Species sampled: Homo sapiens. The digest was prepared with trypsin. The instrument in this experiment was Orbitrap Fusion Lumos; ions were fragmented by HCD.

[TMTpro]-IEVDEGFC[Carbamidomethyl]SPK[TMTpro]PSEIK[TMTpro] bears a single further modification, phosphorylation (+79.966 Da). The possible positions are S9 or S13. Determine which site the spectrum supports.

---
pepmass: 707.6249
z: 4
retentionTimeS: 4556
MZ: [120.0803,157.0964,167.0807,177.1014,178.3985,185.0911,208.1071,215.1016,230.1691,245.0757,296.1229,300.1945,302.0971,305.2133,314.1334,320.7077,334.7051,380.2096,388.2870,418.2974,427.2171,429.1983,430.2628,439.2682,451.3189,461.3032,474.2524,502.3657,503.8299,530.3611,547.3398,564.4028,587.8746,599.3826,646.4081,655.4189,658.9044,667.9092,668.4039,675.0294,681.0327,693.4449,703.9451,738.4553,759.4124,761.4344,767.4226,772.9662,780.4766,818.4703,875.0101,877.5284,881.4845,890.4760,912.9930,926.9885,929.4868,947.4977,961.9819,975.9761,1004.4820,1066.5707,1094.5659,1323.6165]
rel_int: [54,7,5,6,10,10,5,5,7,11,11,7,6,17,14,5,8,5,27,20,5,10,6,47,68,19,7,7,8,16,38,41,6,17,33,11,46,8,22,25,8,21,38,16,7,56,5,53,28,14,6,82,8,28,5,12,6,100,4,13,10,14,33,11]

When tested against y5++ at 439.2682, y7++ at 703.9451 and y5+ at 877.5284, the placement at S9 holds and the placement at S13 does not. Answer: S9 ([TMTpro]-IEVDEGFC[Carbamidomethyl]S[Phospho]PK[TMTpro]PSEIK[TMTpro]).

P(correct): 0.99
Fragment ions: 120.08 [imm. F] | 157.10 [int. PS-CO] | 167.08 [int. PS-H2O] | 185.09 [int. PS] | 215.10 [int. VD] | 245.08 [int. DE] | 296.12 [int. PSE-H2O] | 302.10 [int. DEG] | 305.21 [whole tag] | 314.13 [int. PSE] | 418.30 [b1+] | 427.22 [int. PSEI] | 430.26 [y5-H2O++] | 439.27 [y5++] | 451.32 [y1+] | 502.37 [int. PK[TMTpro]-CO] | 530.36 [int. PK[TMTpro]] | 547.34 [b2+] | 564.40 [y2+] | 646.41 [b3+] | 655.42 [y6++] | 693.44 [y3+] | 703.95 [y7++] | 738.46 [y8-H3PO4++] | 761.43 [b4+] | 780.48 [y4+] | 818.47 [y9-H3PO4++] | 877.53 [y5+] | 890.48 [b5+] | 926.99 [b11-H3PO4++] | 929.49 [b6-H2O+] | 947.50 [b6+] | 975.98 [b11++] | 1066.57 [a7+] | 1094.57 [b7+] | 1323.62 [b9-H3PO4+]